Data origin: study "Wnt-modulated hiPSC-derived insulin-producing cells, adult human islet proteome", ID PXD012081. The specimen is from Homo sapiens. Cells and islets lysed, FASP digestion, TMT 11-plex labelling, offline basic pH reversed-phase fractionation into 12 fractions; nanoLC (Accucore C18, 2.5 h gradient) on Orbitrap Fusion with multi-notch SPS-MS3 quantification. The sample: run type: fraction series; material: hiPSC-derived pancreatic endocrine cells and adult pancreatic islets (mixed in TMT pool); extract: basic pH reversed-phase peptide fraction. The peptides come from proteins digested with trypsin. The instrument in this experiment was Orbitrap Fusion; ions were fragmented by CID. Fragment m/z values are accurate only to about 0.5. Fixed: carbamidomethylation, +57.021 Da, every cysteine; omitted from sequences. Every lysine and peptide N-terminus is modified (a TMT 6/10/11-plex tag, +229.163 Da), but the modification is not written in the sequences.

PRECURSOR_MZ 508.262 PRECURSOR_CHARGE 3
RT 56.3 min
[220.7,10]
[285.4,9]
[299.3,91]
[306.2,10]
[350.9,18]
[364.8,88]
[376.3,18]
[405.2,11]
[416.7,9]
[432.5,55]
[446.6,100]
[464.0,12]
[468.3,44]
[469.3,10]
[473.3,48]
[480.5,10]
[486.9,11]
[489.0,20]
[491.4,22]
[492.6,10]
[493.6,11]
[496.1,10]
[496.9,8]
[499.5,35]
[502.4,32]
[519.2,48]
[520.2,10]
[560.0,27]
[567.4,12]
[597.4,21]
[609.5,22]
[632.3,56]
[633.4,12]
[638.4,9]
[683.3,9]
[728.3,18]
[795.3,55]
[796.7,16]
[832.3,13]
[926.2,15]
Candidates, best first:
#1 THEMYLNVMR (prob. 0.99)
Modified residues: only the fixed ones
Chemical formula: C63[13C]4H108N17[15N]O18S2
Cleavages seen: 7 of 9
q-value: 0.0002
Source protein: Phosphatidylinositol 3-kinase catalytic subunit type 3 (PIK3C3, Q8NEB9)
Position in protein: 513-522
Precursor neutral mass: 1521.764 Da
Stretches of unproven order: T1-H2, M9-R10
Fragment ions: 299.3 [b3++], 306.2 [y2], 364.8 [b4++], 405.2 [y3], 446.6 [b5++], 464.0 [y7++], 468.3 [b2], 469.3 [b2 iso1], 502.4 [parent-H2O+++], 519.2 [y4], 520.2 [y4 iso1], 560.0 [b7++], 597.4 [b3], 609.5 [b8++], 632.3 [y5], 633.4 [y5 iso1], 728.3 [b4], 795.3 [y6]